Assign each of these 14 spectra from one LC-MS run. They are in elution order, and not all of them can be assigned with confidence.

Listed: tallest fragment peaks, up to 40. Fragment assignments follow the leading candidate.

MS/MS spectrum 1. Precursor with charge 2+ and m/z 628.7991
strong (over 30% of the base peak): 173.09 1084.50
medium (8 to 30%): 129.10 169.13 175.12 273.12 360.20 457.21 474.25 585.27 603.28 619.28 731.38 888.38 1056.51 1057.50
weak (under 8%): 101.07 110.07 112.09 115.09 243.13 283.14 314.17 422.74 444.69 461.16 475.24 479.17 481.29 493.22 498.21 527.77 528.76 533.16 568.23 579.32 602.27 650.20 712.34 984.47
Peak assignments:
| m/z | ion |
|---|---|
| 173.09 | y2 +PG |
| 984.47 | y9 |
| 585.27 | y11^2 +GQ |
| 273.12 | b3 +SGQ |
| 888.38 | b8 |
| 444.69 | b8^2 |
| 493.22 | b9^2 +P |
| 1084.50 | b10 +V |
| 1056.51 | a10 |
| 481.29 | int(RQPV) |
| 101.07 | immonium Q |
| 112.09 | immonium R-NH3 |
Possible sequences: {"SGQSEDRQPVPG": "65%"}

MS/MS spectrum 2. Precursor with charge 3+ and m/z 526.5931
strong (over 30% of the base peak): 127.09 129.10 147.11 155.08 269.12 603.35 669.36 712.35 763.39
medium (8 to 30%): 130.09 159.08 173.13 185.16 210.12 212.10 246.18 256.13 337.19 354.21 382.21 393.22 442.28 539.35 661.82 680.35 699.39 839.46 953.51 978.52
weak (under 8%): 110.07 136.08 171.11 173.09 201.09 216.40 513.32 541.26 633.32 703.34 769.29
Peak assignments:
| m/z | ion |
|---|---|
| 147.11 | y1 +K |
| 246.18 | y2 +V |
| 393.22 | y3 +M[+15.9949] |
| 603.35 | y5 +PL |
| 763.39 | y6 +C[+57.0215] |
| 978.52 | y8 +SK |
| 633.32 | y11^2 +TGE |
| 661.82 | y12^2 +G |
| 712.35 | y13^2 +T |
| 155.08 | b2 +GP |
| 256.13 | b3 +T |
| 129.10 | y1-H2O |
| 130.09 | y1-NH3 |
| 539.35 | y5-CH4SO |
| 699.39 | y6-CH4SO |
| 680.35 | y13-CH4SO^2 |
| 703.34 | y13-H2O^2 |
| 127.09 | a2 |
| 159.08 | int(TG) |
Possible sequences: {"GPTGTGESKC[+57.0215]PLM[+15.9949]VK": "99%"}
Mods: carbamidomethylation on C10 and oxidation on M13
Elemental formula: C65H112N18O23S2
Calculated mass: 1576.7589 Da
Bond coverage: 9 of 14
Organism: Homo sapiens
Specificity: one end was not made by the enzyme
Residues the ladder does not order: G1-P2, T5-E7, S8-K9, P11-L12

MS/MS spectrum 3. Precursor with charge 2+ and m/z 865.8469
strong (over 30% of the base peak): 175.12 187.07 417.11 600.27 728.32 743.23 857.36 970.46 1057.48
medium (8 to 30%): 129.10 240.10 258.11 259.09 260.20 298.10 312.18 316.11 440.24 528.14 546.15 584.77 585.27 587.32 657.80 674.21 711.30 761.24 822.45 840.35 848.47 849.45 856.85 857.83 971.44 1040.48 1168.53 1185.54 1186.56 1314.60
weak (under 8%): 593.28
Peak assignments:
| m/z | ion |
|---|---|
| 175.12 | y1 +R |
| 312.18 | y2 +H |
| 440.24 | y3 +Q |
| 600.27 | y4 +C[+57.0215] |
| 728.32 | y5 +Q |
| 970.46 | y7 +LE |
| 1057.48 | y8 +S |
| 1185.54 | y9 +Q |
| 593.28 | y9^2 |
| 1314.60 | y10 +E |
| 657.80 | y10^2 |
| 417.11 | b4 |
| 546.15 | b5 +E |
| 674.21 | b6 +Q |
| 761.24 | b7 +S |
| 711.30 | y5-NH3 |
| 840.35 | y6-NH3 |
| 584.77 | y9-NH3^2 |
| 528.14 | b5-H2O |
| 743.23 | b7-H2O |
| 187.07 | int(GE) |
| 240.10 | int(EQ-H2O) |
| 258.11 | int(EQ) |
| 259.09 | int(EE) |
| 298.10 | int(GEE-H2O) |
| 316.11 | int(GEE) |
| 585.27 | y9-NH3^2 iso1 |
Possible sequences: {"C[+39.9949]SGEEQSLEQC[+57.0215]QHR": "70%"}

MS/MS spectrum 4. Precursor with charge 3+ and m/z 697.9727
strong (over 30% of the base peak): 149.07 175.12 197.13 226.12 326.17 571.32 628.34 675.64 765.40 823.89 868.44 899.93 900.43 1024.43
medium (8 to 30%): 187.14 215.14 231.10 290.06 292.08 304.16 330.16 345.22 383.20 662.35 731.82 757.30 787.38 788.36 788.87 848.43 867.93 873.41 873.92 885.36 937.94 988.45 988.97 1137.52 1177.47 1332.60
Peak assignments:
| m/z | ion |
|---|---|
| 175.12 | y1 +R |
| 345.22 | y3 +GL |
| 571.32 | y5 +PE |
| 628.34 | y6 +G |
| 765.40 | y7 +H |
| 383.20 | y7^2 |
| 1332.60 | y11 |
| 900.43 | y15^2 |
| 292.08 | b2 +MC[+57.0215] |
Possible sequences: {"MC[+57.0215]PQLQ[+0.9840]QYEM[+15.9949]HGPEGLR with an M+1 precursor": "80%", "MC[+57.0215]PQLQQ[+0.9840]YEM[+15.9949]HGPEGLR with an M+1 precursor": "5%"}
Organism: Homo sapiens

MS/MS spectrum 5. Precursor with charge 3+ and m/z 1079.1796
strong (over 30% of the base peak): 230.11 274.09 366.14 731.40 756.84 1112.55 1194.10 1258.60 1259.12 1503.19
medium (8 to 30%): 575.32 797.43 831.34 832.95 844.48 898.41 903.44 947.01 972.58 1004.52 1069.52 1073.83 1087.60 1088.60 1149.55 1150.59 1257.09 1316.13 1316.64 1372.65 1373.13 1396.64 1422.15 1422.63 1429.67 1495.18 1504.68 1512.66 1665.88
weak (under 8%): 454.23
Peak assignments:
| m/z | ion |
|---|---|
| 575.32 | y5 |
| 731.40 | y7 +GV |
| 844.48 | y8 +I |
| 972.58 | y9 +K |
| 1087.60 | y10 +D |
| 797.43 | y14^2 |
| 832.95 | y15^2 +A |
| 947.01 | y17^2 +LD |
| 1004.52 | y18^2 +D |
| 1112.55 | y20^2 +SQ[+0.9840] |
| 1194.10 | y21^2 +Y |
| 1258.60 | y22^2 +E |
| 1372.65 | y24^2 +NN |
| 1429.67 | y25^2 +N |
| 1503.19 | y26^2 +F |
| 230.11 | b2 +TQ |
| 831.34 | b7-NH3 |
| 1088.60 | y10 iso1 |
Possible sequences: {"TQFNNNEYSQ[+0.9840]DLDAYNTKDKIGVELTGR with an M+1 precursor": "90%"}
Mods: deamidation on Q10
Elemental formula: C138H212N38O52
Calculated mass: 3233.5113 Da
Bond coverage: 15 of 27
Organism: Homo sapiens
Residues the ladder does not order: T1-Q2, S9-Q10, L12-D13, Y15-K18, G22-V23, E24-R28

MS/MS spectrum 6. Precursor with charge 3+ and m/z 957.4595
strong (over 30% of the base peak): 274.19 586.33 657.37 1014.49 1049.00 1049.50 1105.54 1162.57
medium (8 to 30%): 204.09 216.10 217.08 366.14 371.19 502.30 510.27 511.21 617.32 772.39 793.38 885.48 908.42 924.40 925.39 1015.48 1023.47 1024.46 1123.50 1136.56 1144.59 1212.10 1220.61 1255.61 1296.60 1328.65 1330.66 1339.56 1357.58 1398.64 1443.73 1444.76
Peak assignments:
| m/z | ion |
|---|---|
| 1014.49 | y17^2 |
| 1049.00 | y18^2 +S[-18.0106] |
| 1105.54 | y19^2 +L |
| 1162.57 | y20^2 +N |
| 1212.10 | y21^2 +V |
| 1255.61 | y22^2 +S |
| 217.08 | b2 +SE |
| 371.19 | int(LEQ) |
| 1049.50 | y18^2 iso1 |
Possible sequences: {"SEGSSVNLS[-18.0106]PPLEQC[+57.0215]VPDRGQQYQGR": "30%", "SEGSSVNLSPPLEQC[+57.0215]VPD[-18.0106]RGQQYQGR": "5%"}

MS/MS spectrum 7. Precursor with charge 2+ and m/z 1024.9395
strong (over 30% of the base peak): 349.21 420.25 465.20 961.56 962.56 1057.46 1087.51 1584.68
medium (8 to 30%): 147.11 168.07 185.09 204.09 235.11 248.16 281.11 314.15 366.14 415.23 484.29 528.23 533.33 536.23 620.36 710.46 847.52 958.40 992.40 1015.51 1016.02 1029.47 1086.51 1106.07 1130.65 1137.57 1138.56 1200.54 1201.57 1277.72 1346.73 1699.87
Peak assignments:
| m/z | ion |
|---|---|
| 281.11 | y2 +FD |
| 465.20 | y4 +PS |
| 536.23 | y5 +A |
| 992.40 | y9 |
| 958.40 | b7 |
| 1057.46 | b8 +V |
| 1584.68 | b13 |
| 1029.47 | a8 |
| 528.23 | int(PQC[+57.0215]AA) |
Possible sequences: {"KLYDYC[+57.0215]DVPQC[+57.0215]AAPSFD": "90%"}
Mods: carbamidomethylation on C6 and carbamidomethylation on C11
Elemental formula: C90H129N21O30S2
Calculated mass: 2047.8656 Da
Bond coverage: 5 of 16
Organism: Homo sapiens
Specificity: one end was not made by the enzyme
Residues the ladder does not order: K1-D7, P9-A12, P14-S15, F16-D17

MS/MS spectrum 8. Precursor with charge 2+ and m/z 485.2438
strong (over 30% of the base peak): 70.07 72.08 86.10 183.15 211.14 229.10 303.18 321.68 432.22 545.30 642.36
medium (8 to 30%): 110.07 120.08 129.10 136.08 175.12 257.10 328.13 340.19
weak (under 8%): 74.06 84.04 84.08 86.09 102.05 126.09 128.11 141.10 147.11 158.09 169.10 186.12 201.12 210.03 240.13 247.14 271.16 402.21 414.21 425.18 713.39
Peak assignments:
| m/z | ion |
|---|---|
| 175.12 | y1 +R |
| 303.18 | y3 +GA |
| 432.22 | y4 +E |
| 545.30 | y5 +L |
| 642.36 | y6 +P |
| 321.68 | y6^2 |
| 713.39 | y7 +A |
| 257.10 | b2 +C[+39.9949]L |
| 328.13 | b3 +A |
| 425.18 | b4 +P |
| 158.09 | y1-NH3 |
| 414.21 | y4-H2O |
| 229.10 | a2 |
| 141.10 | int(AP-CO) |
| 169.10 | int(AP) |
| 183.15 | int(PL-CO) |
| 211.14 | int(PL) |
| 340.19 | int(PLE) |
| 70.07 | immonium P |
| 84.04 | immonium E-H2O |
| 86.10 | immonium L/I |
| 102.05 | immonium E |
Possible sequences: {"C[+39.9949]LAPLEGAR": "75%"}

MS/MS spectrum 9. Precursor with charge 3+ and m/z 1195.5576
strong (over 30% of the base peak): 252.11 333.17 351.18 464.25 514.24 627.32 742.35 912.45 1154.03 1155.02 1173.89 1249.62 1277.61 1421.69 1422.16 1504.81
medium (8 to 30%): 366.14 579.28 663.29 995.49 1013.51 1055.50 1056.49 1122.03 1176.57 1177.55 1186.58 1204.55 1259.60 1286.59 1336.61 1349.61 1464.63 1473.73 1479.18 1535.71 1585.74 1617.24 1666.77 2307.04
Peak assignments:
| m/z | ion |
|---|---|
| 464.25 | y4 |
| 579.28 | y5 +D |
| 1055.50 | y9 |
| 1349.61 | y11 +MY |
| 1464.63 | y12 +D |
| 2307.04 | y20 |
| 1154.03 | y20^2 |
| 1204.55 | y21^2 +T |
| 1336.61 | y23^2 +TY |
| 1479.18 | y26^2 +N[+0.9840]GI |
| 1535.71 | y27^2 +I |
| 1617.24 | y28^2 +Y |
| 1666.77 | y29^2 +V |
| 252.11 | b2 +HN |
| 351.18 | b3 +V |
| 514.24 | b4 +Y |
| 627.32 | b5 +I |
| 742.35 | b6 +N[+0.9840] |
| 912.45 | b8 +GI |
| 1013.51 | b9 +T |
| 1176.57 | b10 +Y |
| 1277.61 | b11 +T |
| 1473.73 | b13 +PV |
| 1122.03 | y20-CH4SO^2 |
| 333.17 | b3-H2O |
| 995.49 | b9-H2O |
| 1259.60 | b11-H2O |
| 1249.62 | a11 |
| 1173.89 | precursor-CH4SO^3 |
Possible sequences: {"HNVYIN[+0.9840]GITYTPVSSTNEKDMYSFLEDM[+15.9949]GLK with an M+1 precursor": "90%"}
Mods: deamidation on N6 and oxidation on M28
Elemental formula: C158H239N37O54S2
Calculated mass: 3582.6535 Da
Bond coverage: 15 of 30
Organism: Homo sapiens
Residues the ladder does not order: H1-N2, G7-I8, P12-V13, S14-K19, M21-Y22, S23-E26, M28-K31

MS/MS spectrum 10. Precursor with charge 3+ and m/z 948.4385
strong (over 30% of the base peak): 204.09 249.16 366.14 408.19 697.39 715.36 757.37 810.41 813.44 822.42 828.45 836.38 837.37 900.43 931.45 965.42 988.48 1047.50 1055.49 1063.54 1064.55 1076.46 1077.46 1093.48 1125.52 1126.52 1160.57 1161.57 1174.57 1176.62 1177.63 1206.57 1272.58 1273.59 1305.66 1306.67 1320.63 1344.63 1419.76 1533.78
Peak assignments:
| m/z | ion |
|---|---|
| 408.19 | y3 +TC[+57.0215]K |
| 836.38 | y7 |
| 965.42 | y8 +E |
| 1093.48 | y9 +Q |
| 1206.57 | y10 +I |
| 715.36 | b7 |
| 828.45 | b8 +L |
| 988.48 | b9 +C[+57.0215] |
| 1076.46 | y9-NH3 |
| 1055.49 | y17-H2O^2 |
| 1077.46 | y9-NH3 iso1 |
Possible sequences: {"DGEKVSVLC[+57.0215]QEN[+0.9840]YLIQEGEEITC[+57.0215]K with an M+1 precursor": "60%", "DGEKVSVLC[+57.0215]Q[+0.9840]EN[+0.9840]YLIQEGEEITC[+57.0215]K": "30%"}
Organism: Homo sapiens

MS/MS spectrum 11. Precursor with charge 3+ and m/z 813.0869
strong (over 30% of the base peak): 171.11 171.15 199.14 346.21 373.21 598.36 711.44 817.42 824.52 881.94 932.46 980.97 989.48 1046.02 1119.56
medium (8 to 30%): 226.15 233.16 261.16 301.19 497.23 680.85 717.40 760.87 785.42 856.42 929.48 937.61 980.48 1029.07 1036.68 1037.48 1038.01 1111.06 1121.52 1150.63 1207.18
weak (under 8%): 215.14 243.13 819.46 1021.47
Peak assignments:
| m/z | ion |
|---|---|
| 717.40 | y7 |
| 929.48 | y9 +PD |
| 680.85 | y12^2 +QFR |
| 760.87 | y13^2 +C[+57.0215] |
| 817.42 | y14^2 +L |
| 881.94 | y15^2 +Q[+0.9840] |
| 932.46 | y16^2 +T |
| 989.48 | y17^2 +N |
| 1046.02 | y18^2 +L |
| 1119.56 | y19^2 +F |
| 199.14 | b2 +VV |
| 346.21 | b3 +F |
| 980.48 | y17-H2O^2 |
| 980.97 | y17-NH3^2 |
| 785.42 | b7-H2O |
| 171.15 | a2 |
| 171.11 | int(GL) |
| 215.14 | int(Q[+0.9840]L-CO) |
| 233.16 | int(FL-CO) |
| 243.13 | int(Q[+0.9840]L) |
| 261.16 | int(FL) |
Possible sequences: {"VVFLNTQ[+0.9840]LC[+57.0215]QFRPDAFGGLPR with an M+1 precursor": "90%"}
Mods: deamidation on Q7 and carbamidomethylation on C9
Elemental formula: C111H170N30O30S
Calculated mass: 2435.2420 Da
Bond coverage: 10 of 20
Organism: Homo sapiens
Residues the ladder does not order: Q10-R12, P13-D14, A15-R21

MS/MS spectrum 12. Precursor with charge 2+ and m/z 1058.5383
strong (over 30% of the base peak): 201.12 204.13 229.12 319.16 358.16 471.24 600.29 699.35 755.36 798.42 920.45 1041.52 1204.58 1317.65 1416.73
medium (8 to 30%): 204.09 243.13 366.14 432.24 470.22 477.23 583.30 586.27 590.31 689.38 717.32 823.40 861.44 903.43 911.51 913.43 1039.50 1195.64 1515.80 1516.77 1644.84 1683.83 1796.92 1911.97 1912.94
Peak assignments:
| m/z | ion |
|---|---|
| 204.13 | y2 +GK |
| 319.16 | y3 +N[+0.9840] |
| 432.24 | y4 +I |
| 920.45 | y8 |
| 1204.58 | y10 +FH |
| 1317.65 | y11 +L |
| 1416.73 | y12 +V |
| 1515.80 | y13 +V |
| 1644.84 | y14 +E |
| 229.12 | b2 +DL |
| 358.16 | b3 +E |
| 471.24 | b4 +I |
| 600.29 | b5 +E |
| 699.35 | b6 +V |
| 798.42 | b7 +V |
| 911.51 | b8 +L |
| 1195.64 | b10 +FH |
| 1683.83 | b14 |
| 1796.92 | b15 +I |
| 903.43 | y8-NH3 |
| 201.12 | a2 |
| 243.13 | int(LE) |
| 717.32 | int(PNYNIN[+0.9840]) |
Possible sequences: {"DLEIEVVLFHPNYNIN[+0.9840]GK with an M+1 precursor": "90%"}
Mods: deamidation on N16
Elemental formula: C97H147N23O30
Calculated mass: 2114.0684 Da
Bond coverage: 11 of 17
Organism: Homo sapiens
Residues the ladder does not order: D1-L2, F9-H10, P11-N14, G17-K18

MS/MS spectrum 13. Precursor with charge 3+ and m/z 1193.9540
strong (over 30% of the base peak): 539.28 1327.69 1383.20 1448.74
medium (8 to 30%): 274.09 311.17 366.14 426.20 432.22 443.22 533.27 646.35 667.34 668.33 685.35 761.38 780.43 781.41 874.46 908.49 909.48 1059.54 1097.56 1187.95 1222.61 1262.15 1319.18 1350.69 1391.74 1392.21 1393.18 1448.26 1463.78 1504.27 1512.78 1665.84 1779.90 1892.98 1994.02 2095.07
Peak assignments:
| m/z | ion |
|---|---|
| 432.22 | y4 |
| 533.27 | y5 +T |
| 646.35 | y6 +L |
| 761.38 | y7 +D |
| 874.46 | y8 +L |
| 1059.54 | y10 +NA |
| 1222.61 | y11 +Y |
| 1350.69 | y12 +K |
| 1463.78 | y13 +L |
| 1665.84 | y15 +SD |
| 1779.90 | y16 +N |
| 1892.98 | y17 +L |
| 1994.02 | y18 +T |
| 2095.07 | y19 +T |
| 1327.69 | y24^2 |
| 1448.26 | y26^2 +LQ |
| 1512.78 | y27^2 +Q[+0.9840] |
| 443.22 | b4 |
| 685.35 | b6 +LQ[+0.9840] |
| 1319.18 | y24-NH3^2 |
| 1383.20 | y25-NH3^2 |
| 1504.27 | y27-NH3^2 |
| 311.17 | b3-H2O |
| 426.20 | b4-NH3 |
| 539.28 | b5-NH3 |
| 667.34 | b6-H2O |
| 668.33 | b6-NH3 |
| 780.43 | b7-H2O |
| 781.41 | b7-NH3 |
| 908.49 | b8-H2O |
| 1187.95 | precursor-H2O^3 |
Possible sequences: {"QTVNLQ[+0.9840]LQPYSLVTTLNSDLKYNALDLTNNGK": "98%"}
Mods: deamidation on Q6
Elemental formula: C157H255N41O54
Calculated mass: 3578.8468 Da
Bond coverage: 18 of 31
Organism: Homo sapiens
Residues the ladder does not order: Q1-N4, L7-Q8, P9-V13, S18-D19, N23-A24, N29-K32

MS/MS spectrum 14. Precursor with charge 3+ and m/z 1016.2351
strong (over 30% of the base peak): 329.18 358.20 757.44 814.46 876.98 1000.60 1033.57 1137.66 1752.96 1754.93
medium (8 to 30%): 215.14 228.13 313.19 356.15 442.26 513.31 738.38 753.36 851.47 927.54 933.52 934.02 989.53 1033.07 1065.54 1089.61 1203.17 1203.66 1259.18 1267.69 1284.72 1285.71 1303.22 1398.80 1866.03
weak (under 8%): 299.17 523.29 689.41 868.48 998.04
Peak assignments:
| m/z | ion |
|---|---|
| 689.41 | y6 |
| 1000.60 | y9 +PLT |
| 1137.66 | y10 +H |
| 1284.72 | y11 +F |
| 1752.96 | y15 |
| 876.98 | y15^2 |
| 1866.03 | y16 +L |
| 933.52 | y16^2 |
| 1033.07 | y18^2 +AQ |
| 1089.61 | y19^2 +L |
| 1203.17 | y21^2 +NL |
| 215.14 | b2 +TL |
| 329.18 | b3 +N |
| 442.26 | b4 +L |
| 513.31 | b5 +A |
| 868.48 | b8 +QNL |
| 1267.69 | y11-NH3 |
| 738.38 | b7-NH3 |
| 851.47 | b8-NH3 |
| 228.13 | int(LN) |
| 299.17 | int(NLA) |
| 313.19 | int(LAQ) |
| 356.15 | int(PEE) |
| 753.36 | int(PEELFH) |
| 934.02 | y16^2 iso1 |
| 1033.57 | y18^2 iso1 |
| 1203.66 | y21^2 iso1 |
| 1285.71 | y11 iso1 |
Possible sequences: {"TLNLAQNLLAQLPEELFHPLTSLQTLK with an M+1 precursor": "40%", "TLNLAQN[+0.9840]LLAQLPEELFHPLTSLQTLK": "25%", "TLNLAQNLLAQ[+0.9840]LPEELFHPLTSLQTLK": "15%", "TLNLAQ[+0.9840]NLLAQLPEELFHPLTSLQTLK": "5%"}
Organism: Homo sapiens

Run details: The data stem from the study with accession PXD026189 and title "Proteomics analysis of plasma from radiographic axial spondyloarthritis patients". The specimen is from Homo sapiens. Digestion: trypsin. Tandem mass spectra were obtained on Q Exactive HF.